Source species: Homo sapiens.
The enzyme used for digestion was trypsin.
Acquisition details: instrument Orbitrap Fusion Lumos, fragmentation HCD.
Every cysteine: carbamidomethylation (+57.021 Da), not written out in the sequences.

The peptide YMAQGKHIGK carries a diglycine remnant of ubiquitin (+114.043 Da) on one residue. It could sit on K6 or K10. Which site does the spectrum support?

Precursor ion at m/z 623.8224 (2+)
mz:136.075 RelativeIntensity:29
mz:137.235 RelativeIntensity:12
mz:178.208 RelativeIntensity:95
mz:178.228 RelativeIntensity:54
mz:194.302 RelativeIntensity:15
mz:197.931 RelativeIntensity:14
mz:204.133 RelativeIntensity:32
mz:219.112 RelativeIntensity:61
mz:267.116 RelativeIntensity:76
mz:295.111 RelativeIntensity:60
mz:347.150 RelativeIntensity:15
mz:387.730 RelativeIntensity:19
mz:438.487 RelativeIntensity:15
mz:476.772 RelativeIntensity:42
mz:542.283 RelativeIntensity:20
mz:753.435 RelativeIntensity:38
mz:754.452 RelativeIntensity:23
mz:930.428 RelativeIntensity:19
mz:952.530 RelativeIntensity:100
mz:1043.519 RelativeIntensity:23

The observation of y2 at 204.133, b7 at 930.428 and b8 at 1043.519 is consistent with K6 and inconsistent with K10. The modification is assigned to K6: YMAQGK(+114.04)HIGK.

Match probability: 0.98
Fragment annotation: y2 (204.133), y6 (753.435), y8 (952.530), y8++ (476.772), y9++ (542.283), b2 (295.111), b7 (930.428), b8 (1043.519), a2 (267.116), immonium Y (136.075)